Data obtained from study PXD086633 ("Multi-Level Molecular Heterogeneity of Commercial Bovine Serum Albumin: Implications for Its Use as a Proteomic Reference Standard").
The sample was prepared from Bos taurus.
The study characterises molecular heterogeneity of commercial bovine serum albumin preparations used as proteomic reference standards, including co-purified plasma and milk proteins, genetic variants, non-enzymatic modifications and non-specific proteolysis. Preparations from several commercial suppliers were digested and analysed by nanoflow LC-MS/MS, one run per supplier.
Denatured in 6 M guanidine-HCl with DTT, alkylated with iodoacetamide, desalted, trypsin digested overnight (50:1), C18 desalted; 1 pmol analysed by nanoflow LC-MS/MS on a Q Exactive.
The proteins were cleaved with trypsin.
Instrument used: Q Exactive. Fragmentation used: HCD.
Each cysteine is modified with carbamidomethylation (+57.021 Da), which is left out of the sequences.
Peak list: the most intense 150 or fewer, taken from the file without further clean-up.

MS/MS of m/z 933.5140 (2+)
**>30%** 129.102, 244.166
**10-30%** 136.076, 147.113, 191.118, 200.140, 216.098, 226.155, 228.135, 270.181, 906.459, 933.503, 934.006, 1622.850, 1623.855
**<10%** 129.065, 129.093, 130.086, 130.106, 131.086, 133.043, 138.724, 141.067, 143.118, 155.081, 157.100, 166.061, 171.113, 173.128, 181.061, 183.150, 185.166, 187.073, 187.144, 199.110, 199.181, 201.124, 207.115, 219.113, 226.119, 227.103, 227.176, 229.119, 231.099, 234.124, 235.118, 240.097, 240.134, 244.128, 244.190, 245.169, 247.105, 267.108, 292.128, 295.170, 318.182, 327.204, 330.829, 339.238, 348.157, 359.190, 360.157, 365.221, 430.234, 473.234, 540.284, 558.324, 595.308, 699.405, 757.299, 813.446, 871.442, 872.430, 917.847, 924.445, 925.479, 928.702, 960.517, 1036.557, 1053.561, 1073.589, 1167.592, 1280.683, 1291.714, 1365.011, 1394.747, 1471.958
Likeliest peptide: KAGTDLLNFLSSFIDPK
Confidence: 90%
Elemental formula: C86H136N20O26; Calculated mass: 1864.9935 Da; Error: +10.7 ppm; Share of listed intensity explained: 50%; Backbone bonds with an ion: 11 of 16; From protein: Apolipoprotein A-II (APOA2, P81644); Position in protein: 78-94; Taxon: Bos taurus; Neutral mass: 1865.013 Da; Order not fixed by the main ion series: K1-A2, G3-D5, S11-F13
Explained peaks: 129.102 [y1-H2O]; 130.086 [y1-NH3]; 130.106 [y1-H2O isotope]; 147.113 [y1]; 200.140 [b2]; 226.155 [y2-H2O]; 240.134 [b3-NH3]; 244.166 [y2]; 245.169 [y2 isotope]; 359.190 [y3]; 473.234 [b5]; 699.405 [b7]; 813.446 [b8]; 933.503 [prec²⁺]; 934.006 [prec²⁺ isotope]; 960.517 [b9]; 1053.561 [y9]; 1073.589 [b10]; 1167.592 [y10]; 1280.683 [y11]; 1394.747 [b13]; 1622.850 [b15]; 1623.855 [b15 isotope]